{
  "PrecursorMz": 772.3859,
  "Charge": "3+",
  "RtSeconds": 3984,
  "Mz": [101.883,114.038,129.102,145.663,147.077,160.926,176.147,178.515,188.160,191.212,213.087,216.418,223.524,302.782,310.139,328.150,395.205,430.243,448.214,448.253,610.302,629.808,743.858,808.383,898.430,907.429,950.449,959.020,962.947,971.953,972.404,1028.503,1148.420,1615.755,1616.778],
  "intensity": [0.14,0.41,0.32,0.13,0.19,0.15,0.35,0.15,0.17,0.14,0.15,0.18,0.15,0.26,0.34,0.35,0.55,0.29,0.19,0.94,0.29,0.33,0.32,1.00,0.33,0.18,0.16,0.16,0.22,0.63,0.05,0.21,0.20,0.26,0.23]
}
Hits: {"VKVDRPADETM(+15.99)VEEPTEIIGA": "90%"}
PTMs: oxidation on M11
Formula: C98H163N25O37S
Monoisotopic mass: 2314.1362 Da
Error: -0.2 ppm
Order taken from the database: V1-M11, V12-E13, P15-T16, G20-A21
Peak labels: {"y2 +GA": 147.077, "b11++": 629.808, "b13++ +VE": 743.858, "b14 +E": 1615.755, "b14++": 808.383, "b16++ +PT": 907.429, "b17++ +E": 971.953, "b18++ +I": 1028.503, "b16-H2O++": 898.430, "b17-H2O++": 962.947, "int. EPT-H2O": 310.139, "int. EPT": 328.150}

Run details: The material is from Arabidopsis thaliana. Sample conditions: strain: Col-0; material: leaf (rosette); time: 6 weeks; extract: TCA/acetone extract, SCX peptide enrichment. Digestion protease: trypsin. The experiment used Q Exactive HF-X as its mass spectrometer.